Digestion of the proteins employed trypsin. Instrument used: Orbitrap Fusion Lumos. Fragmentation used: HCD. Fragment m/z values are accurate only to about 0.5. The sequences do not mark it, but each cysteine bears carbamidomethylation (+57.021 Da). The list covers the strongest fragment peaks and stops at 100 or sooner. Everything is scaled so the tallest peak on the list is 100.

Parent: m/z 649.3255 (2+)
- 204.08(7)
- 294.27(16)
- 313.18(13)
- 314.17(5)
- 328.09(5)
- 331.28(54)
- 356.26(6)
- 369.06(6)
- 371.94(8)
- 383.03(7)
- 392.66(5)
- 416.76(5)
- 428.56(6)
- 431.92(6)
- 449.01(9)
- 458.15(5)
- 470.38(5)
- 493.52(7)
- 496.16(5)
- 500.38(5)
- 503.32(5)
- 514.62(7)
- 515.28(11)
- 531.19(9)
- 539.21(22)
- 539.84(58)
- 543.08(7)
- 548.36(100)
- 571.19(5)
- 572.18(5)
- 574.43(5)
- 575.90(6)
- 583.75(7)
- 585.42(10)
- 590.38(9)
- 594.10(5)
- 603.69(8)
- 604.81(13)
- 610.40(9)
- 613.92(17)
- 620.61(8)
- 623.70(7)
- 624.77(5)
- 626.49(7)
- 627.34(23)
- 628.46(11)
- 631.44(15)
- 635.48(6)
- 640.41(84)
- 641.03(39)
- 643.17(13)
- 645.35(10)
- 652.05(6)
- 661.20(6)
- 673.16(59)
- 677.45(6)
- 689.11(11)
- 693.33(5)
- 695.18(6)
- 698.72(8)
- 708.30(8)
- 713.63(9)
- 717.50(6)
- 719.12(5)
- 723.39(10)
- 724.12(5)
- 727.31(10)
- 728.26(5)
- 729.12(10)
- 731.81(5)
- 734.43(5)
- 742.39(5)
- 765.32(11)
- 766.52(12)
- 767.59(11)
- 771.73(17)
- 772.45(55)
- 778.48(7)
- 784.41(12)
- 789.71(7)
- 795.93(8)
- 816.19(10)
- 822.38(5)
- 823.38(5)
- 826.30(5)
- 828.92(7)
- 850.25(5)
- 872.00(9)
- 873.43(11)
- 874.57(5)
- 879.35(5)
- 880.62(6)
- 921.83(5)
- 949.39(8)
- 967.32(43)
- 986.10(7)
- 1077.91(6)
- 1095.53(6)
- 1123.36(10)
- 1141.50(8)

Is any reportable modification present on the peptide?
None.

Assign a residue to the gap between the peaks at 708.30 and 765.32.
A difference of 57.02 is observed; it matches glycine (G), residue mass 57.02.

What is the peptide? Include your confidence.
{"AMPTIGHGSDRR": 0.99}

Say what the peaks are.
ion	m/z
y2-H2O	313.18
y2	331.28
b5-H2O	496.16
y4-H2O	515.28
y10²⁺	548.36
b6	571.19
y5	590.38
y11²⁺	613.92
precursor-H2O²⁺	640.41
b7	708.30
y6	727.31
y6+i	728.26
b8	765.32
y7	784.41
y8-H2O	879.35
b10-H2O	949.39
b10	967.32
b11	1123.36

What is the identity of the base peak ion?
At m/z 548.36: y10²⁺, corresponding to the last 10 residues (PTIGHGSDRR), charge 2+.

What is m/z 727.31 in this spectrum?
The ion at m/z 727.31 is y6, corresponding to the last 6 residues (HGSDRR), charge 1+.